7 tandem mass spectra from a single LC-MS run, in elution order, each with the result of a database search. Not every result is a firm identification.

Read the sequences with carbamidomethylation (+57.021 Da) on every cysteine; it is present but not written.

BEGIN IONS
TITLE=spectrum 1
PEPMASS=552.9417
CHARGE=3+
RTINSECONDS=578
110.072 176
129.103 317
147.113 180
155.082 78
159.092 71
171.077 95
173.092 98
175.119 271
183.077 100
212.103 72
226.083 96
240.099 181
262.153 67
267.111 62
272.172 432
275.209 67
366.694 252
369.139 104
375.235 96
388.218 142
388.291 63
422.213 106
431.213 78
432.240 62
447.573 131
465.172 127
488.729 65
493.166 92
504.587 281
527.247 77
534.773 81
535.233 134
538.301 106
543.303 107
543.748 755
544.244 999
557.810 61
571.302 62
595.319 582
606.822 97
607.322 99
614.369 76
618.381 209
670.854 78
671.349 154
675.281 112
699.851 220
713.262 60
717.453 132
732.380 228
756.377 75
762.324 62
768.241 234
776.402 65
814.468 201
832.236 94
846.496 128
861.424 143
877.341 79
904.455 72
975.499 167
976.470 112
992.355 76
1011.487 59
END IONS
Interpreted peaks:
147.113	y1+ +K
814.468	y7+
557.810	y10++ +DGK
670.854	y12++ +PE
447.573	y12+++
129.103	y1-H2O+
183.077	b2-H2O+
173.092	a2+
Peptide: EADPEDGKPVEDKVK via the M+1 peak 75%

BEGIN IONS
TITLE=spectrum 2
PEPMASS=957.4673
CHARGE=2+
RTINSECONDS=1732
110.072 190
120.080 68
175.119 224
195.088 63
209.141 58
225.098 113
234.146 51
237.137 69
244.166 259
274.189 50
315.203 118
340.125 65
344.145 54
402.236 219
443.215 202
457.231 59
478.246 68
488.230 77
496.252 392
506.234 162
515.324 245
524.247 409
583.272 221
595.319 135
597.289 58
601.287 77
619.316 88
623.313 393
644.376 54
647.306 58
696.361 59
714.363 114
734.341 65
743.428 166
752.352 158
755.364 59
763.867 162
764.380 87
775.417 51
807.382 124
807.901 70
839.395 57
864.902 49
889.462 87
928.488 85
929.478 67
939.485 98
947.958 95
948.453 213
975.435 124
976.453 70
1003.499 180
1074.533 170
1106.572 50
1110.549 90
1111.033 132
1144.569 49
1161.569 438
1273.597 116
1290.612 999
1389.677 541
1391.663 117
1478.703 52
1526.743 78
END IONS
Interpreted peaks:
175.119	y1+ +R
274.189	y2+ +V
515.324	y4+ +QL
644.376	y5+ +E
775.417	y6+ +M
889.462	y7+ +N
1003.499	y8+ +N
1074.533	y9+ +A
1161.569	y10+ +S
1290.612	y11+ +E
1389.677	y12+ +V
1526.743	y13+ +H
763.867	y13++
807.382	y14++ +S
864.902	y15++ +D
524.247	b5+
623.313	b6+ +V
752.352	b7+ +E
839.395	b8+ +S
1273.597	y11-NH3+
755.364	y13-NH3++
506.234	b5-H2O+
734.341	b7-H2O+
496.252	a5+
595.319	a6+
947.958	precursor-H2O++
948.453	precursor-NH3++
209.141	internal HV-CO
225.098	internal SH
237.137	internal HV
340.125	internal DSH
110.072	imm. H
Peptide: LADSHVESANNMEQLVR via the M+1 peak 99%
Bond coverage: 14 of 16
Source protein: Laminin subunit gamma-2 (LAMC2, A0AAA9ST58)

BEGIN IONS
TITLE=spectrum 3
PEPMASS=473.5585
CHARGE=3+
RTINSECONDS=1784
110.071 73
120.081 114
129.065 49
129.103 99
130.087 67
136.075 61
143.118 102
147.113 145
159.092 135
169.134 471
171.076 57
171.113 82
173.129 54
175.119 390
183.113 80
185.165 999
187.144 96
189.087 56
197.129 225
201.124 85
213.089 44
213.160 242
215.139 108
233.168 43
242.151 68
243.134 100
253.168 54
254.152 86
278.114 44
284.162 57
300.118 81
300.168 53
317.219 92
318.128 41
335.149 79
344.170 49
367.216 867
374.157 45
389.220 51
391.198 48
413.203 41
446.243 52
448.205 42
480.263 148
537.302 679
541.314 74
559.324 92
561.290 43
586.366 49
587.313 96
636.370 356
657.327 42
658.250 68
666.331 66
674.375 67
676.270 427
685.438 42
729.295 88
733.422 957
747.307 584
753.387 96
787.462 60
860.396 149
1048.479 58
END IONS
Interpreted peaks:
175.119	y1+ +R
335.149	y2+ +C
676.270	y5+ +ET[Dehydrated]E
747.307	y6+ +A
374.157	y6++
860.396	y7+ +L
1048.479	y9+ +ST
129.065	b2+ +AG
242.151	b3+ +L
729.295	y6-H2O+
300.118	internal EST-H2O
318.128	internal EST
Peptide: AGLESTLAET[Dehydrated]ECR 35% / AGLESTLAE[Dehydrated]TECR 25% / AGLESTLAETE[Dehydrated]CR 25%
Localization is not certain.

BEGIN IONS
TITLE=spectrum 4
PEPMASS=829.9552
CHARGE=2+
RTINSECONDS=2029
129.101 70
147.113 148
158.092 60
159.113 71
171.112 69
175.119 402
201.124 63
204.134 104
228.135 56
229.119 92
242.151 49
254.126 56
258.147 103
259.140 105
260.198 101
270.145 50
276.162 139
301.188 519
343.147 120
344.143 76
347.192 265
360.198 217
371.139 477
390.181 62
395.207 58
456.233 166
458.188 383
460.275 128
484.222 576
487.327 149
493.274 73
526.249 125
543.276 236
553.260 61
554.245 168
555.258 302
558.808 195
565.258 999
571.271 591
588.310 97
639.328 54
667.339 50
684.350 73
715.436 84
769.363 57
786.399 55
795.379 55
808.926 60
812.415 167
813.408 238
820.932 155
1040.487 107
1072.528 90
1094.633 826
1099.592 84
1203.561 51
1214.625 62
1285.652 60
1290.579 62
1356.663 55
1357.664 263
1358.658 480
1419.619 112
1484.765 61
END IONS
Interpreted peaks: no assignments
Peptide: unassigned

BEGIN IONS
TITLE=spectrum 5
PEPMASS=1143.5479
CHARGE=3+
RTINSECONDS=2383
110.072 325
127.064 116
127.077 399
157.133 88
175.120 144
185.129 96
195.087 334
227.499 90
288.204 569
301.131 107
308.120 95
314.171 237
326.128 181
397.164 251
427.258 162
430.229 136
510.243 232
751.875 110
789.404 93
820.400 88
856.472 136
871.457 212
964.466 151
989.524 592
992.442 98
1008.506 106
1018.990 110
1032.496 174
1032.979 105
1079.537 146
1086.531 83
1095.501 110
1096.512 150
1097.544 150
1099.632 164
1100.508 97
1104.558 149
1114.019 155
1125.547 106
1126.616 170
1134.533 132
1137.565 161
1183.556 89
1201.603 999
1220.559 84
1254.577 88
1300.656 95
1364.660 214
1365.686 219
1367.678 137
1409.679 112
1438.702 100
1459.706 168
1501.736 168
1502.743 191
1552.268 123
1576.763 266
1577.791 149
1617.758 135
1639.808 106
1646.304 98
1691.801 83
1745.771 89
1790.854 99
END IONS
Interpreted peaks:
175.120	y1+ +R
989.524	y9+
1104.558	y10+ +N[Deamidated]
1201.603	y11+ +P
1364.660	y12+ +Y
1501.736	y13+ +H
1097.544	y19++
1459.706	y25++
195.087	b2+ +HG
326.128	b3+ +M
397.164	b4+ +A
510.243	b5+ +L
992.442	b9+
1032.496	b18++
1114.019	b19++ +Y
1086.531	y10-H2O+
308.120	b3-H2O+
1502.743	b27-H2O++
157.133	internal AL-CO
185.129	internal AL
301.131	internal HY
110.072	imm. H
Peptide: HGMALTSMYQNSNIQIHHYPN[Deamidated]GIVTVNCAR via the M+1 peak 80%

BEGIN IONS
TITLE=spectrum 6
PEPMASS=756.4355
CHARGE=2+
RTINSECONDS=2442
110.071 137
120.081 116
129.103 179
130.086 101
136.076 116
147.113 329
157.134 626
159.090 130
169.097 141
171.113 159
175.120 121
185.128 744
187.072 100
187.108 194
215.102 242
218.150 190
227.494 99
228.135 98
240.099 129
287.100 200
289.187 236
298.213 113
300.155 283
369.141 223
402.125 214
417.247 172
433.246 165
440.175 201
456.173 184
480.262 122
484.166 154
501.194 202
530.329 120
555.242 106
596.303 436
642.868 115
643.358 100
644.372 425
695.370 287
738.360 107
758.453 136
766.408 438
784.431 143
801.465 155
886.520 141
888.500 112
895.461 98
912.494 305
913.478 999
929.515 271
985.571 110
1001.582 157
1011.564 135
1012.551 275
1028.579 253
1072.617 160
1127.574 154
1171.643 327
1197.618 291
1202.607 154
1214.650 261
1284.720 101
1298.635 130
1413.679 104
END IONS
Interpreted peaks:
147.113	y1+ +K
218.150	y2+ +A
289.187	y3+ +A
417.247	y4+ +Q
530.329	y5+ +L
644.372	y6+ +N
801.465	y7+ +R[Deamidated]
929.515	y8+ +Q
1028.579	y9+ +V
1214.650	y11+ +GE
185.128	b2+ +AL
298.213	b3+ +L
129.103	y1-H2O+
130.086	y1-NH3+
784.431	y7-NH3+
912.494	y8-NH3+
1011.564	y9-NH3+
1197.618	y11-NH3+
157.134	a2+
300.155	internal LGE
Peptide: ALLGEVQR[Deamidated]NLQAAK 90%
Bond coverage: 11 of 13
Source protein: Periplakin (PPL, F1N2K8)

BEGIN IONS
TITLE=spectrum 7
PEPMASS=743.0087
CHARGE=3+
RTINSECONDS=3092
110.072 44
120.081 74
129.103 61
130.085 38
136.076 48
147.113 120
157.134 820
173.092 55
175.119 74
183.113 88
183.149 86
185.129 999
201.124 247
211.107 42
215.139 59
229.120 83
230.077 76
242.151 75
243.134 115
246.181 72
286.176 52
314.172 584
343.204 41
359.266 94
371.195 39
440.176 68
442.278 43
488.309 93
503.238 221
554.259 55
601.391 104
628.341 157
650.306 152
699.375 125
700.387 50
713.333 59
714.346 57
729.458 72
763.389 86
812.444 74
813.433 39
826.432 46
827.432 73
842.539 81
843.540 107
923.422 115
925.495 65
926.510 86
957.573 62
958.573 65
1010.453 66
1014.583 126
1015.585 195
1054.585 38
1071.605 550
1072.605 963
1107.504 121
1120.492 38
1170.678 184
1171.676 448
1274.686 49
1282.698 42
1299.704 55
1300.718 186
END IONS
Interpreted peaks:
175.119	y1+ +R
503.238	y4+ +PAC
650.306	y5+ +F
763.389	y6+ +L
923.422	y7+ +C
1010.453	y8+ +S
1107.504	y9+ +P
554.259	y9++
1120.492	b10+
120.081	imm. F
Peptide: GKEAPFNN[Deamidated]FNPSCLFPACR 30% / GKEAPFNNFN[Deamidated]PSCLFPACR 30% / GKEAPFN[Deamidated]NFNPSCLFPACR 20%
Localization is not certain.
Source protein: Carbonic anhydrase 3 (CA3, Q3SZX4)

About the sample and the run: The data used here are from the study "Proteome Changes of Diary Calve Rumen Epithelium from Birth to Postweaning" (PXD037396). Organism: Bos taurus. Conditions of this sample: strain: Holstein; material: rumen epithelium. Proteolysis: trypsin. Setup: Q Exactive HF, HCD.